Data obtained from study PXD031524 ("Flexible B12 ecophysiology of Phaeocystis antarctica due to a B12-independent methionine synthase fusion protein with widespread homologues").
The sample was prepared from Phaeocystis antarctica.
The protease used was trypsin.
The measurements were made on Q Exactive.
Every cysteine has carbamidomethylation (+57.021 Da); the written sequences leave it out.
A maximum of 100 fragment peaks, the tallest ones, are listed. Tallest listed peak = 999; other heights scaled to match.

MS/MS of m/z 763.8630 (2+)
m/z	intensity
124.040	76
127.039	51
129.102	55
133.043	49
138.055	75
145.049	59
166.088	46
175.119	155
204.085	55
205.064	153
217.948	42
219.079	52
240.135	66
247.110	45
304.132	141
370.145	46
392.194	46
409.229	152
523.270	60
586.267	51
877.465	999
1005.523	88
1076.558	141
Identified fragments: 175.12 = y1, 205.06 = b2, 219.08 = M[Oxidation]A internal, 240.14 = b3-64, 247.11 = M[Oxidation]V internal, 304.13 = b3, 409.23 = y3, 523.27 = y4, 586.27 = b6-64, 877.47 = y8, 1005.52 = y9, 1076.56 = y10
Suggested sequence: GM[Oxidation]VM[Oxidation]AQPGSINPHR
Conf.: 99%
Chemical formula: C62H103N21O20S2; Theoretical neutral mass: 1525.7130 Da; Source protein: Elongation factor Tu (tufA, G9FI86); Residues the ladder does not order: G1-M2, P7-I10, P12-H13